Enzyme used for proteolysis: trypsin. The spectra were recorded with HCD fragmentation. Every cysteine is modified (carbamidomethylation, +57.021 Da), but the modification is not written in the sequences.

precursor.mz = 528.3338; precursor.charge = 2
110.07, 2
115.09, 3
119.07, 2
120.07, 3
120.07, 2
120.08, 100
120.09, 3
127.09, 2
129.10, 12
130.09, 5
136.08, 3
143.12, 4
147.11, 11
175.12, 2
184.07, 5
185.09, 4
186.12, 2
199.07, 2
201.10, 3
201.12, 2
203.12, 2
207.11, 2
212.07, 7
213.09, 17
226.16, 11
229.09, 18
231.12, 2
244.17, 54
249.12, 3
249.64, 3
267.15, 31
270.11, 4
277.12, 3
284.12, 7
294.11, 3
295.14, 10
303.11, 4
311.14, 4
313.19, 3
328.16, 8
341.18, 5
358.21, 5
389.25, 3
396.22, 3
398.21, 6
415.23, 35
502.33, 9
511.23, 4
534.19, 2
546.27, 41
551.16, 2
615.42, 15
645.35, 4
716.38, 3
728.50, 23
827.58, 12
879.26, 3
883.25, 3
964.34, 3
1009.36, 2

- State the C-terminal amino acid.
  Arginine, R.

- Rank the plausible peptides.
  NNVLLLLTR (confidence 99%)

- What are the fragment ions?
  y(1) 175.12
a(2) 201.10
b(2)-NH3 212.07
b(2) 229.09
b(3)-NH3 311.14
b(3) 328.16
y(3) 389.25
y(4) 502.33
y(5) 615.42
y(6) 728.50
y(7) 827.58